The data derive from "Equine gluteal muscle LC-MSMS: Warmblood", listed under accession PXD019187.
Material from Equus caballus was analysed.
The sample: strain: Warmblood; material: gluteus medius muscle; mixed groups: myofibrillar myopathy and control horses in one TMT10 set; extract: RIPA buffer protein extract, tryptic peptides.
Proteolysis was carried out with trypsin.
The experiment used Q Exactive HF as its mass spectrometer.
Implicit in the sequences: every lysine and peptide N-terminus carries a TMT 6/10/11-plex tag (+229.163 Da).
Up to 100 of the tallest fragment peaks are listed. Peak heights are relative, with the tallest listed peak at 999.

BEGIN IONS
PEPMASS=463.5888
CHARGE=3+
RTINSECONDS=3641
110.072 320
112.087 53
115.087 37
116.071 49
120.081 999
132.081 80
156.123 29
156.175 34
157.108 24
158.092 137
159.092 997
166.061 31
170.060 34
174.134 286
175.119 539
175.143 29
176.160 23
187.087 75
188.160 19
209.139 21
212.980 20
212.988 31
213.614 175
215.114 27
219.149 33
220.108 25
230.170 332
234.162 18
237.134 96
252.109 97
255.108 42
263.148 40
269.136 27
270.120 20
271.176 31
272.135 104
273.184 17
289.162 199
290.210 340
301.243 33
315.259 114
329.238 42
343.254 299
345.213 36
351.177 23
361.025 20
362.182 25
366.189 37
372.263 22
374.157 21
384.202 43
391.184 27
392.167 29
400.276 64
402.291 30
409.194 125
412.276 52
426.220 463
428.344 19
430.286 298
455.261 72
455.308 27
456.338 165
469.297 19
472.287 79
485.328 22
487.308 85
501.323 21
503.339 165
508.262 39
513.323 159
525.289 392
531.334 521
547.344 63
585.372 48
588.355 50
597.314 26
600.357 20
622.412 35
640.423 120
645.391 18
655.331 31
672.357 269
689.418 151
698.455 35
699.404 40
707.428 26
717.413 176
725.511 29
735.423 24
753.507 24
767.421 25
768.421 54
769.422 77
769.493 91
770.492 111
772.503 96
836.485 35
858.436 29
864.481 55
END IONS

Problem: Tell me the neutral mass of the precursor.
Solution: Subtract 1.00728 from the m/z and multiply the result by 3: 1387.745 Da.

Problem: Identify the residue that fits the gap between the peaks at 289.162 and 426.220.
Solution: That is a gap of 137.058, so it matches histidine (H) (residue mass 137.059).

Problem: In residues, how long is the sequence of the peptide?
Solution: Peptide length = 9 residues.

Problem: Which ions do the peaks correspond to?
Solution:
175.119 → y1 +R
289.162 → y2 +N
426.220 → y3 +H
213.614 → y3²⁺
525.289 → y4 +V
263.148 → y4²⁺
672.357 → y5 +F
858.436 → y6 +W
343.254 → b1 +L
430.286 → b2 +S
531.334 → b3 +T
717.413 → b4 +W
864.481 → b5 +F
157.108 → y1-H2O
158.092 → y1-NH3
272.135 → y2-NH3
409.194 → y3-NH3
508.262 → y4-NH3
655.331 → y5-NH3
412.276 → b2-H2O
513.323 → b3-H2O
699.404 → b4-H2O
315.259 → a1
402.291 → a2
503.339 → a3
689.418 → a4
836.485 → a5
209.139 → internal-VH-CO
237.134 → internal-VH
252.109 → internal-HN
351.177 → internal-VHN
384.202 → internal-FVH
110.072 → imm(H)
112.087 → imm(R-NH3)
120.081 → imm(F)
159.092 → imm(W)
230.170 → intact tag

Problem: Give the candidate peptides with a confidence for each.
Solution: LSTWFVHNR - high, 99%

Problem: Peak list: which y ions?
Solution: y1, y2, y3, y4, y5 and y6.

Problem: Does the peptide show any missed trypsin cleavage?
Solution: None.